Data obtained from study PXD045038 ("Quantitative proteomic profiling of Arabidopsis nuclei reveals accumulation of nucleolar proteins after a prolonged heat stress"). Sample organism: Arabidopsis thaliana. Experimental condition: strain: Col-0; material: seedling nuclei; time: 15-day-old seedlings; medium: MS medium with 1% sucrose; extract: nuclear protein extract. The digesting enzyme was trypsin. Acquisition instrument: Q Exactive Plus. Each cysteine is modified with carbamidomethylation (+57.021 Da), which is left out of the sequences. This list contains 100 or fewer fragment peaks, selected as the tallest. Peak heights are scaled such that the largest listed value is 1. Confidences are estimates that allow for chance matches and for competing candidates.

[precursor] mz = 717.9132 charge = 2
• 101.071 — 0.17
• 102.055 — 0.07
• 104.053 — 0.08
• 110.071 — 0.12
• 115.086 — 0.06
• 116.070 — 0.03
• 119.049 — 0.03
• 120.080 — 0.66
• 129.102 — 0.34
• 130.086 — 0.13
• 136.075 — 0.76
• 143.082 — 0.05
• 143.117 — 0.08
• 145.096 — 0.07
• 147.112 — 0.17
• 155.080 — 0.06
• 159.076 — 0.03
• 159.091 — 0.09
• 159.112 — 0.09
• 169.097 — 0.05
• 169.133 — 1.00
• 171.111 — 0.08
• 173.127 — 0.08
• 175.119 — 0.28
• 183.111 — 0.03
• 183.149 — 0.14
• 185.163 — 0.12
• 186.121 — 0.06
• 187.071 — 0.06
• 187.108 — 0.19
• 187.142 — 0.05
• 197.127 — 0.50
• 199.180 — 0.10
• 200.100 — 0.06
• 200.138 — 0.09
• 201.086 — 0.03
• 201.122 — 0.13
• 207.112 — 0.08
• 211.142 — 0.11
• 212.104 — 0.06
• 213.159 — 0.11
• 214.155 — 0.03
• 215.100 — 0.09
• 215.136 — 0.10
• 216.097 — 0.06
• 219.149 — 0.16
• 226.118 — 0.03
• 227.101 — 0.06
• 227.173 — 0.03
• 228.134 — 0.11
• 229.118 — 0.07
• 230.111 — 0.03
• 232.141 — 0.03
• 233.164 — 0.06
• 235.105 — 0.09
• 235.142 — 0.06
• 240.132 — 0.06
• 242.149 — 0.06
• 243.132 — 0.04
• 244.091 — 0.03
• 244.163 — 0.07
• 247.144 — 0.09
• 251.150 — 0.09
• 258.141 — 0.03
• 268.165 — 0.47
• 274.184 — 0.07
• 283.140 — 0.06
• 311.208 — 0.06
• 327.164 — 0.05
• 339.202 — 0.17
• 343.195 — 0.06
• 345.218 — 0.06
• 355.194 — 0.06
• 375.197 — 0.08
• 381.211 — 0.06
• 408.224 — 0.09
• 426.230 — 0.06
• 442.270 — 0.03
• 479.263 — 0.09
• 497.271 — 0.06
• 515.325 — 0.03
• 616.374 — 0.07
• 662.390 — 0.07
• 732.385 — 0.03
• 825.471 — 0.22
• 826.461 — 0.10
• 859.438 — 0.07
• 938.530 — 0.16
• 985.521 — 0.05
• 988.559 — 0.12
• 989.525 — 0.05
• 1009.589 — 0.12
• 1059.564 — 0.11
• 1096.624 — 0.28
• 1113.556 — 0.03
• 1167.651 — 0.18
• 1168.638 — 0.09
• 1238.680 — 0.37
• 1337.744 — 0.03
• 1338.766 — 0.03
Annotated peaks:
m/z 175.119: y1
m/z 515.325: y4
m/z 662.390: y5
m/z 825.471: y6
m/z 938.530: y7
m/z 1009.589: y8
m/z 1096.624: y9
m/z 1167.651: y10
m/z 1238.680: y11
m/z 1337.744: y12
m/z 197.127: b2
m/z 268.165: b3
m/z 339.202: b4
m/z 426.230: b5
m/z 497.271: b6
m/z 408.224: b5-H2O
m/z 479.263: b6-H2O
m/z 169.133: a2
m/z 311.208: a4
m/z 115.086: AA-CO internal
m/z 143.082: AA internal
m/z 143.117: VA-CO internal
m/z 159.076: AS internal
m/z 171.111: VA internal
m/z 200.138: LN-CO internal
m/z 212.104: AAS-H2O internal
m/z 228.134: LN internal
m/z 230.111: AAS internal
m/z 242.149: VAA internal
m/z 343.195: ASAI internal
m/z 120.080: F immonium
m/z 136.075: Y immonium
Call: PVAASAIYFLNLR - confident, 99%
Modifications: none
Molecular formula: C68H107N17O17
Error: +6.1 ppm
Matched intensity: 55%
Bond coverage: 10 of 12
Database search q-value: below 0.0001
Observed mass: 1433.812 Da